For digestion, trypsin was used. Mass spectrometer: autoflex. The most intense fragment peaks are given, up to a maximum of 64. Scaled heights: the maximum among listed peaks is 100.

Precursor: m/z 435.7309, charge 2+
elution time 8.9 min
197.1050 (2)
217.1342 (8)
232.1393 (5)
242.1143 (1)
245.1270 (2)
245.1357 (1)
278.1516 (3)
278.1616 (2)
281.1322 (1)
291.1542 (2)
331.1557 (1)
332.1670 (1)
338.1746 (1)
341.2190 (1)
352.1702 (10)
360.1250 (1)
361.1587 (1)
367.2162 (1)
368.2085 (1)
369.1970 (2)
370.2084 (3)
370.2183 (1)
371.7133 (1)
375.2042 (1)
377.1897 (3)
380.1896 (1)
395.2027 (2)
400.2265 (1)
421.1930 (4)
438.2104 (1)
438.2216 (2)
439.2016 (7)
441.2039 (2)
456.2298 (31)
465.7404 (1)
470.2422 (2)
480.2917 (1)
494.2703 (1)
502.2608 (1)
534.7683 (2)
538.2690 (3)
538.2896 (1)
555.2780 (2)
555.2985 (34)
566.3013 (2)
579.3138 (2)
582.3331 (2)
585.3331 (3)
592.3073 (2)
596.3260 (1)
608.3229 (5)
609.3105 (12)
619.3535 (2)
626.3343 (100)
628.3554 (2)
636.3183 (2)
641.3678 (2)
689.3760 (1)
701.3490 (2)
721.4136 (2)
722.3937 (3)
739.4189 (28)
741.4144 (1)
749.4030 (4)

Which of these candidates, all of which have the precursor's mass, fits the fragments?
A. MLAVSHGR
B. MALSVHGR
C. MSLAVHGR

MLAVSHGR, listed as A. Ion types: b and y; matched: 9 for A, 7 for B and 6 for C.

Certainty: near certain
Peak assignments:
626.3343	y6+
555.2985	y5+
456.2298	y4+
739.4189	y7+
609.3105	y6-NH3+
352.1702	y3-NH3+
217.1342	a2+
439.2016	y4-NH3+
232.1393	y2+
608.3229	y6-H2O+
722.3937	y7-NH3+
538.2690	y5-NH3+
278.1516	y5++
369.1970	y3+
721.4136	y7-H2O+
395.2027	AVSH internal
438.2216	y4-H2O+
370.2183	y7++
502.2608	b5+